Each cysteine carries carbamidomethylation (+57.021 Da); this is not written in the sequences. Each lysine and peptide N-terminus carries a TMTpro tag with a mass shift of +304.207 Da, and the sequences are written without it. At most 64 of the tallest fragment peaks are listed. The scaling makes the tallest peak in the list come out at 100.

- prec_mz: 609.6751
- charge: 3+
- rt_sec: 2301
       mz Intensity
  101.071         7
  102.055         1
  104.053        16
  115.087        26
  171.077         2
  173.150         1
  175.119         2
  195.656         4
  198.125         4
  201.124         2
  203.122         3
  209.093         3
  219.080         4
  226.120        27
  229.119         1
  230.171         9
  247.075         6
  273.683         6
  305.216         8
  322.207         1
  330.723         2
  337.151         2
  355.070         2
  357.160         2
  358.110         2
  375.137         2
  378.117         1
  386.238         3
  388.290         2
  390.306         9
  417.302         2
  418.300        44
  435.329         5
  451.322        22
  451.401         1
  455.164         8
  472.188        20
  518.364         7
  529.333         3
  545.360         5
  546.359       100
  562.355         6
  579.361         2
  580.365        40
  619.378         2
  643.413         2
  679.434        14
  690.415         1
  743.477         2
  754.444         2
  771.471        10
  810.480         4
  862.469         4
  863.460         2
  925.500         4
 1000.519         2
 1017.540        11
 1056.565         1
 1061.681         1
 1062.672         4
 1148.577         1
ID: IQPQMDMVEK
P(correct): 0.99
Molecular formula: C67[13C]14H137N15[15N]4O23S2; Monoisotopic mass: 1825.9927 Da; Precursor mass error: +5.9 ppm; Share of listed intensity explained: 78%; Backbone bonds with an ion: 9 of 9; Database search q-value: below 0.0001; Source protein: Ketosamine-3-kinase (Fn3krp, Q8K274); Protein positions: 173-182; Precursor neutral mass: 1826.003 Da; Residues whose order the peaks leave open: none
Peak identities:
451.322	y1
580.365	y2
679.434	y3
810.480	y4
925.500	y5
418.300	b1
546.359	b2
643.413	b3
771.471	b4
1017.540	b6
1148.577	b7
562.355	y2-H2O
529.333	b2-NH3
754.444	b4-NH3
1000.519	b6-NH3
390.306	a1
518.364	a2
743.477	a4
198.125	internal QP-CO
201.124	internal VE-CO
219.080	internal MD-CO
226.120	internal QP
229.119	internal VE
247.075	internal MD
357.160	internal PQM
375.137	internal QMD
378.117	internal MDM
472.188	internal PQMD
101.071	imm(Q)
102.055	imm(E)
104.053	imm(M)
305.216	intact tag

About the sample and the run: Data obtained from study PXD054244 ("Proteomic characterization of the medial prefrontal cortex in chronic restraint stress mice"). Source organism: Mus musculus. Experimental condition: material: medial prefrontal cortex. The digesting enzyme was trypsin. Spectrometer: Orbitrap Fusion Lumos.